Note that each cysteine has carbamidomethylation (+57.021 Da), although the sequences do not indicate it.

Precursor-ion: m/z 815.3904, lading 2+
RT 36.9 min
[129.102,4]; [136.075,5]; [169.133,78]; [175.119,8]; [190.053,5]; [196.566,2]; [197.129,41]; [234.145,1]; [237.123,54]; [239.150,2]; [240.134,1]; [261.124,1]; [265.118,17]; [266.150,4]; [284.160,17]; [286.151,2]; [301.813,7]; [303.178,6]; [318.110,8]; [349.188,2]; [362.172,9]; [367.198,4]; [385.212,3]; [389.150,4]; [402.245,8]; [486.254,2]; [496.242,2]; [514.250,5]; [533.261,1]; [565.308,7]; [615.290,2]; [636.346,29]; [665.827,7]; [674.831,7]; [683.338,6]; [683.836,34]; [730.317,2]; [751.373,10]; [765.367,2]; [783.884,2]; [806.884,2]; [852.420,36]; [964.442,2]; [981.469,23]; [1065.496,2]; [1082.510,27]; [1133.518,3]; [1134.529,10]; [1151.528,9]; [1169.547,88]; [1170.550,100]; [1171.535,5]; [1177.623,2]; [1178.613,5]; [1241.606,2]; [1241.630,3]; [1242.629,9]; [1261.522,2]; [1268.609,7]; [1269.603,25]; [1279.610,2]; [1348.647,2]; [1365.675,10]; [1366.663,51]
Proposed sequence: TYPVSTETDAYVQR
Est. probability: 99%
Mods: none; Chemical formula: C71H108N18O26; Theoretical neutral mass: 1628.7682 Da; Matched intensity: 74%; Cleavages seen: 12 of 13; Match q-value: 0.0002; Observed mass: 1628.766 Da; Residues whose order the peaks leave open: T1-Y2
Fragment matches:
[129.102,4] ?; [136.075,5] immonium Y; [169.133,78] int(PV-CO); [175.119,8] y1+; [190.053,5] ?; [196.566,2] ?; [197.129,41] int(PV); [234.145,1] ?; [237.123,54] a2+; [239.150,2] ?; [240.134,1] ?; [261.124,1] int(YP); [265.118,17] b2+; [266.150,4] int(PVS-H2O); [284.160,17] int(PVS); [286.151,2] y2-NH3+; [301.813,7] ?; [303.178,6] y2+; [318.110,8] ?; [349.188,2] ?; [362.172,9] b3+; [367.198,4] ?; [385.212,3] ?; [389.150,4] ?; [402.245,8] y3+; [486.254,2] ?; [496.242,2] ?; [514.250,5] int(PVSTE); [533.261,1] ?; [565.308,7] y4+; [615.290,2] ?; [636.346,29] y5+; [665.827,7] ?; [674.831,7] y12-NH3++; [683.338,6] y12++; [683.836,34] ?; [730.317,2] ?; [751.373,10] y6+; [765.367,2] ?; [783.884,2] ?; [806.884,2] p-NH3++; [852.420,36] y7+; [964.442,2] y8-NH3+; [981.469,23] y8+; [1065.496,2] y9-NH3+; [1082.510,27] y9+; [1133.518,3] ?; [1134.529,10] ?; [1151.528,9] y10-H2O+; [1169.547,88] y10+; [1170.550,100] y10+ isotope; [1171.535,5] ?; [1177.623,2] ?; [1178.613,5] ?; [1241.606,2] ?; [1241.630,3] ?; [1242.629,9] ?; [1261.522,2] ?; [1268.609,7] y11+; [1269.603,25] ?; [1279.610,2] ?; [1348.647,2] y12-NH3+; [1365.675,10] y12+; [1366.663,51] ?

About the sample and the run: The sample analysed here came from Sordaria macrospora. The sample: strain: R19027 (wild type); genotype: wild type; genome: PRJNA391581; material: mycelium; time: 7 days; medium: BMM liquid medium; method: trypsin digestion, pH 8. Enzyme: trypsin.